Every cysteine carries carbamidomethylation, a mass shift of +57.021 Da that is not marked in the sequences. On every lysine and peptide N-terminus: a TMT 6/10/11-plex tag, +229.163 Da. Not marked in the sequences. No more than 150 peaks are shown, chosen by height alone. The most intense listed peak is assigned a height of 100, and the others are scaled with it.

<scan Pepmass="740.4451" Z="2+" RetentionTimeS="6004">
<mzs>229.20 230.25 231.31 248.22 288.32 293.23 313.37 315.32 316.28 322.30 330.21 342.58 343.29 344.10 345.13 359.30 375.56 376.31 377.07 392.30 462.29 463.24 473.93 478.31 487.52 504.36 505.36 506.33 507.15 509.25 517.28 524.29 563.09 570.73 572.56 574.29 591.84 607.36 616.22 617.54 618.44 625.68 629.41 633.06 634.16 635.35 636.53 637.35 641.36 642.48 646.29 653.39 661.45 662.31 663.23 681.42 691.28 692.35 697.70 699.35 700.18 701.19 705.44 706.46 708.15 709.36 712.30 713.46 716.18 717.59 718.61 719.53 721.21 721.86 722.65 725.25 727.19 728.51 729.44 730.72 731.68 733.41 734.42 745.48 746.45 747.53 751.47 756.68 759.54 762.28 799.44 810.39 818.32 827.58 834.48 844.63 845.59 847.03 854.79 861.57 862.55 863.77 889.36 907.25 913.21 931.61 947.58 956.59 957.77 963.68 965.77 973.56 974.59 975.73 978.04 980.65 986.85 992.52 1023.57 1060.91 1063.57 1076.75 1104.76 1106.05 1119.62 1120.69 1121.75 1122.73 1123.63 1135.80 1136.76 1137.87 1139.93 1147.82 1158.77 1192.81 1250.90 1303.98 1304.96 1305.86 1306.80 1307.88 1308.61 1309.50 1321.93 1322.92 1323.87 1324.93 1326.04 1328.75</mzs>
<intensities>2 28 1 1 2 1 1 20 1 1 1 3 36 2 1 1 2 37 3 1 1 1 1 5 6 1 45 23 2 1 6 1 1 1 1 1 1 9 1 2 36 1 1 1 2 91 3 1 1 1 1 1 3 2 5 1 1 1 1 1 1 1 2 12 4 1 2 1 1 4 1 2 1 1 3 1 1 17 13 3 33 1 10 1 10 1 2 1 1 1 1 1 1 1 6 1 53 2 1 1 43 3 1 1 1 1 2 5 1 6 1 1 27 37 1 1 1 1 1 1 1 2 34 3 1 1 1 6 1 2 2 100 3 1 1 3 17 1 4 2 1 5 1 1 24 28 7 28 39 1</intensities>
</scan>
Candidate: IYEVQIEK
Chance of being right: 99%
PTMs: only the fixed ones
Molecular formula: C63[13C]8H116N12[15N]2O19
Precursor error: +0.4 ppm
Matched intensity: 66%
Backbone bonds with an ion: 7 of 7
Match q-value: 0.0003
Protein match: Charged multivesicular body protein 4b (PAPYR_754, A0ABQ8UWB9)
Residues: 68-75
Protein's organism: Paratrimastix pyriformis
Order not shown by the fragments: none
Assignments: 376.31 is y1, 505.36 is y2, 618.44 is y3, 746.45 is y4, 845.59 is y5, 974.59 is y6, 1137.87 is y7, 343.29 is b1, 506.33 is b2, 635.35 is b3, 734.42 is b4, 862.55 is b5, 975.73 is b6, 1104.76 is b7, 728.51 is y4-H2O, 956.59 is y6-H2O, 315.32 is a1, 478.31 is a2, 607.36 is a3, 706.46 is a4, 834.48 is a5, 947.58 is a6, 731.68 is precursor-H2O++, 507.15 is b2 isotope, 636.53 is b3 isotope, 747.53 is y4 isotope, 957.77 is y6-H2O isotope

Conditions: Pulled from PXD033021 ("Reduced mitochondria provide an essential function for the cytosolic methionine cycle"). Source organism: Paratrimastix pyriformis. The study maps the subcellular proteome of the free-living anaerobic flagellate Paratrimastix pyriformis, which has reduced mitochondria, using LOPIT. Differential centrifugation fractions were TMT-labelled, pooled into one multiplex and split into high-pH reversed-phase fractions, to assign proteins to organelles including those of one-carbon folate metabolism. Recorded for this sample: material: cells; tmt channels: differential centrifugation subcellular fractions (LOPIT). Digested with trypsin. The mass spectrometer used was Orbitrap Fusion, with CID as the fragmentation method. Fragment m/z values are accurate only to about 0.5.